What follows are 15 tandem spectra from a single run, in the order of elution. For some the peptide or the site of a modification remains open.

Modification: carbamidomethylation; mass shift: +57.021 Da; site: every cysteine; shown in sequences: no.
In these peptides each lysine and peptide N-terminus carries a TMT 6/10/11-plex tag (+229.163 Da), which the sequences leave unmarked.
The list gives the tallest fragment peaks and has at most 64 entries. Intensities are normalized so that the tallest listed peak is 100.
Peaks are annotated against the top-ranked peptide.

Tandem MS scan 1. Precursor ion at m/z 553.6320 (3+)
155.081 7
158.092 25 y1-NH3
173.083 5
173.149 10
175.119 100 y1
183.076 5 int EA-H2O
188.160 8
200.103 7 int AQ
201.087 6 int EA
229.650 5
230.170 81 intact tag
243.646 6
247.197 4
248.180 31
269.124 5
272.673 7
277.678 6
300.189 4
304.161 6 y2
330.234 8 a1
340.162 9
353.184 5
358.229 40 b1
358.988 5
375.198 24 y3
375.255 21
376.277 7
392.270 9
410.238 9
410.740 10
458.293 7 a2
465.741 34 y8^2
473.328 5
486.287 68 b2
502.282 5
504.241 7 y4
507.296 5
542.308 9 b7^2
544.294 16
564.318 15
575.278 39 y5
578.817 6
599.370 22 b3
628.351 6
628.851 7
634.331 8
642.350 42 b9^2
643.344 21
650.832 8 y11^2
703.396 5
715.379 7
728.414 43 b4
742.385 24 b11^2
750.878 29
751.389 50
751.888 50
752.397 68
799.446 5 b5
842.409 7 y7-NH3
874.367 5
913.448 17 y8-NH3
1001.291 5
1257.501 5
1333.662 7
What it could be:
1. QQLEAQRAEAER selected as M+1 (confident, 99%)

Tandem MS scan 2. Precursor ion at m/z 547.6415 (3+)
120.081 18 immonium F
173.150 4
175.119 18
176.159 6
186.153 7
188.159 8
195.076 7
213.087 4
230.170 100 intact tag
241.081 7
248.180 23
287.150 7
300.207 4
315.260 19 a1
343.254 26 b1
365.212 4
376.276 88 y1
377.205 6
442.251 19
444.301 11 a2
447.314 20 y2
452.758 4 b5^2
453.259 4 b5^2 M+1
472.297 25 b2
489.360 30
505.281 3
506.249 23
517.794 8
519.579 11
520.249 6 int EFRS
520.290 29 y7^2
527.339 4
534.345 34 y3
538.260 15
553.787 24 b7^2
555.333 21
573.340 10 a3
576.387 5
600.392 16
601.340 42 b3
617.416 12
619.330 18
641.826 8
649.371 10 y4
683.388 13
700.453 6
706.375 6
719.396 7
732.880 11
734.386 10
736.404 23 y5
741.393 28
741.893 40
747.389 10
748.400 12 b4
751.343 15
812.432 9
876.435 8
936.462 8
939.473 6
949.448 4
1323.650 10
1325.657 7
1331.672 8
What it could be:
1. LEEFRSDSAK selected as M+1 (confident, 99%)

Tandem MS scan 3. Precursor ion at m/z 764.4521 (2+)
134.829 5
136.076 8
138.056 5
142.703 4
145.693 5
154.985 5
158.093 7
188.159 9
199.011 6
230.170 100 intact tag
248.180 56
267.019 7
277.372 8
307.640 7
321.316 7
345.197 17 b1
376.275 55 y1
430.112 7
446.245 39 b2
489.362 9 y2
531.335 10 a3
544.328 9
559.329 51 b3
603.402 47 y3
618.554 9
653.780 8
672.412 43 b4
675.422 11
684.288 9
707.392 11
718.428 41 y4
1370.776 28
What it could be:
1. DTILHDNLK selected as M+1 (confident, 99%)

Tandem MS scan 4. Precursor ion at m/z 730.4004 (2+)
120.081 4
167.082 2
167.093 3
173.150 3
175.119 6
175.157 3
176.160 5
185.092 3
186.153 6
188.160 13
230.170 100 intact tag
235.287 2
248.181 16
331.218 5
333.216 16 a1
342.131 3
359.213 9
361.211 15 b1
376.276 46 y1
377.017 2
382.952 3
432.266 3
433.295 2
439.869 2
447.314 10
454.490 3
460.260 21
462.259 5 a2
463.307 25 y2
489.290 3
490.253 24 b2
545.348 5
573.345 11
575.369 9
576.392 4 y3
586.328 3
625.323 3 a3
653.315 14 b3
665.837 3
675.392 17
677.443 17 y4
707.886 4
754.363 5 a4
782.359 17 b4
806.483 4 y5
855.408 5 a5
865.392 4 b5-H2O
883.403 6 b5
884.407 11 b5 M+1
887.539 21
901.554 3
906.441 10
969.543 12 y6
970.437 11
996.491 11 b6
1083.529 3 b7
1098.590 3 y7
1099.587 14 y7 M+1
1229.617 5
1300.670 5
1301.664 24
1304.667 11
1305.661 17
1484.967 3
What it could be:
1. MEYETLSK selected as M+1 (confident, 99%)

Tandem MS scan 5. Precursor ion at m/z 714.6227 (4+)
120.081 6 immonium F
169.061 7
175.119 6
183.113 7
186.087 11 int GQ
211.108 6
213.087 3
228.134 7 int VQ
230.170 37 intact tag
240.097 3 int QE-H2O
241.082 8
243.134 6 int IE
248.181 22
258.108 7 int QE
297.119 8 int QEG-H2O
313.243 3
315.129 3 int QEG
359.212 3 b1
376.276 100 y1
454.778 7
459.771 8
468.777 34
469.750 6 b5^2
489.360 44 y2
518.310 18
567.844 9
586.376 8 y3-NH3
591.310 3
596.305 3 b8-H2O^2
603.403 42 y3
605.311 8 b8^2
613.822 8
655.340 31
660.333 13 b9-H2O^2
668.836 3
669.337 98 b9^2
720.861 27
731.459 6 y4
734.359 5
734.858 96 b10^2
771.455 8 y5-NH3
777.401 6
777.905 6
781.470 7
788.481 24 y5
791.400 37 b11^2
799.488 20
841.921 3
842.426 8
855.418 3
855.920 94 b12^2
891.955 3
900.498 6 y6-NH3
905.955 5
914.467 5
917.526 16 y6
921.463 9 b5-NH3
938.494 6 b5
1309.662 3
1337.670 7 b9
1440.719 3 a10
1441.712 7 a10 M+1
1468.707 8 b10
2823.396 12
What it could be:
1. EFRFEPSSQMIEVQEGQNLK selected as M+1 (possible, 55%)
2. EFRFEPSSQMIEVQ(+0.98)EGQNLK (possible, 40%)

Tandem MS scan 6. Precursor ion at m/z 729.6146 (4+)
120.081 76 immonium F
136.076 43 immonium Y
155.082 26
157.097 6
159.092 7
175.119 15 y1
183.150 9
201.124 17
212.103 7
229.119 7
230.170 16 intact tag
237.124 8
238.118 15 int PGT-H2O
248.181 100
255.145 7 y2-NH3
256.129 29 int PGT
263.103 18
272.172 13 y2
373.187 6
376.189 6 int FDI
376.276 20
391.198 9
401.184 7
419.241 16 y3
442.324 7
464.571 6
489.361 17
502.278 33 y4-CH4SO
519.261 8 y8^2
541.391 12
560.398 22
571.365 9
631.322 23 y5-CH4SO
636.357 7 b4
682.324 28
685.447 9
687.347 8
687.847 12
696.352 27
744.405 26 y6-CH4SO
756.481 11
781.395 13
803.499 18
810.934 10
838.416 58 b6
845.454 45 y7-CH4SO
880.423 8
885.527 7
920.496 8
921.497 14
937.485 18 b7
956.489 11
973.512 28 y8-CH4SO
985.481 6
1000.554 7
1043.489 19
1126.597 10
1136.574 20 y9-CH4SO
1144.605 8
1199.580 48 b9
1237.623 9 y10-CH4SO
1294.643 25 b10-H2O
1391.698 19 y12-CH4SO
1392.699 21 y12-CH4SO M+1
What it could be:
1. GVYSSDVFDIFPGTYQTLEM(+15.99)FPR selected as M+1 (possible, 60%)
2. GVYSSDVFDIFP(+15.99)GTYQTLEMFPR selected as M+1 (unlikely, 25%)

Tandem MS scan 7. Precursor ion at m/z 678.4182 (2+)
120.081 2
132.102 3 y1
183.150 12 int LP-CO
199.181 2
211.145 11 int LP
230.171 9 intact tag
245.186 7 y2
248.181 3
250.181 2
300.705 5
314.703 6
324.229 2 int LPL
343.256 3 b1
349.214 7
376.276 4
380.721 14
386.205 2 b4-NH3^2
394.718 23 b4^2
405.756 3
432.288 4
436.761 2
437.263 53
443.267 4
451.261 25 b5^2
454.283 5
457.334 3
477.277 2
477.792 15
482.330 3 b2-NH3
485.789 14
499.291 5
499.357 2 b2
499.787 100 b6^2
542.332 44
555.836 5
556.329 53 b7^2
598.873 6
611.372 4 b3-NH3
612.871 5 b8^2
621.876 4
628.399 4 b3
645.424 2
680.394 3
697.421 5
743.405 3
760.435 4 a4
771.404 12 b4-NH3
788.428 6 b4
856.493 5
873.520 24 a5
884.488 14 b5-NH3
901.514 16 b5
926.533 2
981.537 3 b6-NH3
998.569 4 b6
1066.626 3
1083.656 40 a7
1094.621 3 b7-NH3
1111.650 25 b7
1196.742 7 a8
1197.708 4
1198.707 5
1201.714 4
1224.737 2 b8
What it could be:
1. LRECLPLII (confident, 99%)

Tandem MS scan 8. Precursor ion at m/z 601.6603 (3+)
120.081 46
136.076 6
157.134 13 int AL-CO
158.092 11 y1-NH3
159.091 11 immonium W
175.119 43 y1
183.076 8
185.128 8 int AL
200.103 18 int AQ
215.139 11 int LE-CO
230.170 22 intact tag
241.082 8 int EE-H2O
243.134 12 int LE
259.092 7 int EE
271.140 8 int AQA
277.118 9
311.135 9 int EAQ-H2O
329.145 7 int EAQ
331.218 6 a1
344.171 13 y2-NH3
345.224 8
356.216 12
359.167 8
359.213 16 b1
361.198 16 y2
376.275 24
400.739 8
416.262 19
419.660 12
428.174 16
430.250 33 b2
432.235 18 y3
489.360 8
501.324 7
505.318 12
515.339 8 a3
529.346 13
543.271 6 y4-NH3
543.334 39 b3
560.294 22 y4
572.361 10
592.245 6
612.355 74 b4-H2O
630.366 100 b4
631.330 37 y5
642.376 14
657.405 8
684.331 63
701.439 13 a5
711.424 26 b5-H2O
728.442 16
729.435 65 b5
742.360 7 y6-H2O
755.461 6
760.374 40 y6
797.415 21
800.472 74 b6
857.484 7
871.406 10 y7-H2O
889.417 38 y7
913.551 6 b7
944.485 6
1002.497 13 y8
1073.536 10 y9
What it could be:
1. EALSVALEEAQAWR selected as M+1 (confident, 99%)

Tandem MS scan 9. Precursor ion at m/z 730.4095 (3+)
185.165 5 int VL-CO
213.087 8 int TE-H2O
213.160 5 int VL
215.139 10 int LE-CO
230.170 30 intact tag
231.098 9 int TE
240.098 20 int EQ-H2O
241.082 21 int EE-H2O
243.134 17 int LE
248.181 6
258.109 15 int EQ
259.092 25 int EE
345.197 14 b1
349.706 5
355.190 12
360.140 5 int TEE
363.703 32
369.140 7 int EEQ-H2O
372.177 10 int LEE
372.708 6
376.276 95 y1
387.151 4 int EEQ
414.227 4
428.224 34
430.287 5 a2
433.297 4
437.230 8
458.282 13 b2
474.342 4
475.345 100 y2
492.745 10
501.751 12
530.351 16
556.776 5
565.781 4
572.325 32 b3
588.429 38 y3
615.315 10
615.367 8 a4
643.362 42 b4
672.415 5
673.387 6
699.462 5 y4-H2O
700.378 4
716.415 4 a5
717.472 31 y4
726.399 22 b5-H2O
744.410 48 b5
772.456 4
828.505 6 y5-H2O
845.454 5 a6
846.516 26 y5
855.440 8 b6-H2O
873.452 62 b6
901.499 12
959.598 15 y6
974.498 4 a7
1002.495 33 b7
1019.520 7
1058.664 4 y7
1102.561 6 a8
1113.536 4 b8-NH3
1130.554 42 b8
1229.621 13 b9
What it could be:
1. DINATEEQVLEEIVK selected as M+1 (confident, 99%)

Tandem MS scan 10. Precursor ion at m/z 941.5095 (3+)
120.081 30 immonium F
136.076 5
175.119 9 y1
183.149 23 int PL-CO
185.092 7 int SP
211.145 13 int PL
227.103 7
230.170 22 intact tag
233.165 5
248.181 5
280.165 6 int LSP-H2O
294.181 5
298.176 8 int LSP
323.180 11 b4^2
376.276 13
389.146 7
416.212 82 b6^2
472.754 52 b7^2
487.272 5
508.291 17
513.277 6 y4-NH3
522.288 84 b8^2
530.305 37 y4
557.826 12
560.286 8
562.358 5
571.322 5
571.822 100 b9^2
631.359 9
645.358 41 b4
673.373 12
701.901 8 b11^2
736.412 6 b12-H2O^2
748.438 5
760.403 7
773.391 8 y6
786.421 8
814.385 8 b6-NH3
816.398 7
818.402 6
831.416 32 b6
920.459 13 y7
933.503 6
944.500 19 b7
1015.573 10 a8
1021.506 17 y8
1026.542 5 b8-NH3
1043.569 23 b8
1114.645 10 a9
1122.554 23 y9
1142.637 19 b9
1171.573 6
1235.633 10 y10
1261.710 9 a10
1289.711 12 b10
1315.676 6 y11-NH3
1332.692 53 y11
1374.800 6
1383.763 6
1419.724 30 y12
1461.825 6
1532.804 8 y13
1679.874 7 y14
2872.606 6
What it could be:
1. GRSDADLVVFLSPLTTFQDQLNR selected as M+1 (confident, 99%)

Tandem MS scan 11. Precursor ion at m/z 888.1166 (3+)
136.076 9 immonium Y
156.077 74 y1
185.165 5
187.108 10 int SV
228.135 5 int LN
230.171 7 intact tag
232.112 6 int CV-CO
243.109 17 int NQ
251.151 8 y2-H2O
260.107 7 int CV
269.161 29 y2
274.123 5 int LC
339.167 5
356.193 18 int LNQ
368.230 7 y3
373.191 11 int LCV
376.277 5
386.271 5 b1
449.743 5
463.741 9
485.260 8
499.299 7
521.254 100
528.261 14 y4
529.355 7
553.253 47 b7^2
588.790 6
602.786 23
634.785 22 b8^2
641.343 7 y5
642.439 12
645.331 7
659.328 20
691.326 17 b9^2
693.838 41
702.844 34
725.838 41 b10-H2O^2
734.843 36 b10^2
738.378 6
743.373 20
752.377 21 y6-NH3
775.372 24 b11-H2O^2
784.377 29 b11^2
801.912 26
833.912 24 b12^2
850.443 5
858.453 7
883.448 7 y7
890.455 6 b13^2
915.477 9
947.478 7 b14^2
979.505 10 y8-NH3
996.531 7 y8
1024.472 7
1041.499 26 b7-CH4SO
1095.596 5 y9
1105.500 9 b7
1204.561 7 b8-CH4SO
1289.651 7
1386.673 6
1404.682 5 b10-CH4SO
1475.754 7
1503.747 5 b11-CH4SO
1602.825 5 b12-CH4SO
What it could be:
1. RM(+15.99)PCAEDYLSVVLNQLCVLH (probable, 85%)
2. RMP(+15.99)CAEDYLSVVLNQLCVLH (unlikely, 15%)

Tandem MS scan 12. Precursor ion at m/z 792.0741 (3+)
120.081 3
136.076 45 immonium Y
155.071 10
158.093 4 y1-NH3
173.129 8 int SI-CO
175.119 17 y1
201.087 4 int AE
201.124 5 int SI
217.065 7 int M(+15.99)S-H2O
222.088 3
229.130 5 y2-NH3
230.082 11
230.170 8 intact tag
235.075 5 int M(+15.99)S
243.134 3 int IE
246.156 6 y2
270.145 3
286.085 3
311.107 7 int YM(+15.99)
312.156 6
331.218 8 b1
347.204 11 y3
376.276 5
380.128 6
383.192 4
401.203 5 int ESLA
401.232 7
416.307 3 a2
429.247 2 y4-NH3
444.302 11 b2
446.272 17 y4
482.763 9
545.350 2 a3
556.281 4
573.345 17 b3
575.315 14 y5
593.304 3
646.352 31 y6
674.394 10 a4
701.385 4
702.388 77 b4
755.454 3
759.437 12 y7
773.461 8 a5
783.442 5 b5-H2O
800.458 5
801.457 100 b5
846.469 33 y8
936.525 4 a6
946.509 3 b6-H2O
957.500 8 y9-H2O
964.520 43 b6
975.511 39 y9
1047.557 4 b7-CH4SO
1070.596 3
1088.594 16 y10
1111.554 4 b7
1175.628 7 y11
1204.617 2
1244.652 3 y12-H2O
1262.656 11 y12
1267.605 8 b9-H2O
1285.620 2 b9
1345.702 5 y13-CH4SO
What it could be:
1. TIEEVYM(+15.99)SSIESLAEVTAR selected as M+1 (confident, 99%)

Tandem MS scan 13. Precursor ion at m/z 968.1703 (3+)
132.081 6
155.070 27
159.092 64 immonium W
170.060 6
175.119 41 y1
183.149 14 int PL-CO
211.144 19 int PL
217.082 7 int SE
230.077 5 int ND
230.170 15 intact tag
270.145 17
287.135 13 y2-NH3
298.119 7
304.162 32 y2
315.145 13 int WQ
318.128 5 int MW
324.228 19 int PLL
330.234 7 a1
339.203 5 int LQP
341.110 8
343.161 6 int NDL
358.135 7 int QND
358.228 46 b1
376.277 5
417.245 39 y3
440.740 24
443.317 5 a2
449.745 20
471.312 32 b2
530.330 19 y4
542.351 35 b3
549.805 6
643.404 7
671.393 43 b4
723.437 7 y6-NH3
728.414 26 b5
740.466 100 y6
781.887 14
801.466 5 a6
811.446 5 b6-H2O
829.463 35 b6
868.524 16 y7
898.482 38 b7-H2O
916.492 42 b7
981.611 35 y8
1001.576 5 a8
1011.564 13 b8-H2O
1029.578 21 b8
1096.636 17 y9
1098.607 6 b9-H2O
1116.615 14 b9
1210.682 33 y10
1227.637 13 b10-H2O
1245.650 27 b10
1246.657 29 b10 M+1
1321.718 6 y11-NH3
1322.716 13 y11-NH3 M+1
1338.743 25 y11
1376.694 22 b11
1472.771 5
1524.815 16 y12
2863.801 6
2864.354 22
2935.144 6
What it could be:
1. QIAEGTSISEMWQNDLQPLLIER selected as M+2 (confident, 99%)

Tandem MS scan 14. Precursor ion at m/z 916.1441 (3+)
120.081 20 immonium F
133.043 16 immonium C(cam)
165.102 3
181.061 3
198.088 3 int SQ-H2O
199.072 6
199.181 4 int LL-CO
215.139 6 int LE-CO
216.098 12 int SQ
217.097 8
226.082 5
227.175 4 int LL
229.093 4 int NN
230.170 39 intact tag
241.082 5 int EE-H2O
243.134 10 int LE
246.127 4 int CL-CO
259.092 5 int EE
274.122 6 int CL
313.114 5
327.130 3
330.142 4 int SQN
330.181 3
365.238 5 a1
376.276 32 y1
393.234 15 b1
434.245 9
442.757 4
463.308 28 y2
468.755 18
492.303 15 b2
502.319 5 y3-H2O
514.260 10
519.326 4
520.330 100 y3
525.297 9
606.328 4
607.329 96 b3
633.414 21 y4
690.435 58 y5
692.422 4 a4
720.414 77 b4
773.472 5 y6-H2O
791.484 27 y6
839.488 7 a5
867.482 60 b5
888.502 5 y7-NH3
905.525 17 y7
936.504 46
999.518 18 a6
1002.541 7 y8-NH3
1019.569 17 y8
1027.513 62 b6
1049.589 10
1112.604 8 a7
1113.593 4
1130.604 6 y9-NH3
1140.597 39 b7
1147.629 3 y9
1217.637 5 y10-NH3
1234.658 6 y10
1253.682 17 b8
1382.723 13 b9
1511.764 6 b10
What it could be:
1. YVDIFCLLEESQNNTGLGSK selected as M+1 (confident, 99%)

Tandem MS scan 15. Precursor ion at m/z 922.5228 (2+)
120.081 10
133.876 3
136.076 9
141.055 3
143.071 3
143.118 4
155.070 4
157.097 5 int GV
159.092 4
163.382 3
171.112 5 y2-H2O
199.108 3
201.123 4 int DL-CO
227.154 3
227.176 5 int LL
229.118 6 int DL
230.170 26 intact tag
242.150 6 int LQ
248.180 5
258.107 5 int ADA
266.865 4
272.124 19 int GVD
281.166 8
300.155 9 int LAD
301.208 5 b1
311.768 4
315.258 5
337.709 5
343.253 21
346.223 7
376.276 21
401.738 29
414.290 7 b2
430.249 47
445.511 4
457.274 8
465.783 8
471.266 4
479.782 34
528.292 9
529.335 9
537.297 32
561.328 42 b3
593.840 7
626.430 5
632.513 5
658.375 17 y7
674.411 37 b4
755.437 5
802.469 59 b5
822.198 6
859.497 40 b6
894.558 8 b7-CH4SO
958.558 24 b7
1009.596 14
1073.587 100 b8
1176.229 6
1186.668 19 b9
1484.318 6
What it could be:
1. ALM(+15.99)LQGVDLLADAVAV (confident, 99%)

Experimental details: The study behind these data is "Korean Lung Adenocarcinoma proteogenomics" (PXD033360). The sample is from Homo sapiens. Conditions of this sample: material: lung tissue; clinical group: never-smoker lung adenocarcinoma without EGFR or ALK alteration; extract: tryptic peptides, high-pH reversed-phase fraction, global proteome; fraction: 13. Enzyme used for proteolysis: trypsin. Fragmentation by HCD; spectra measured on Q Exactive.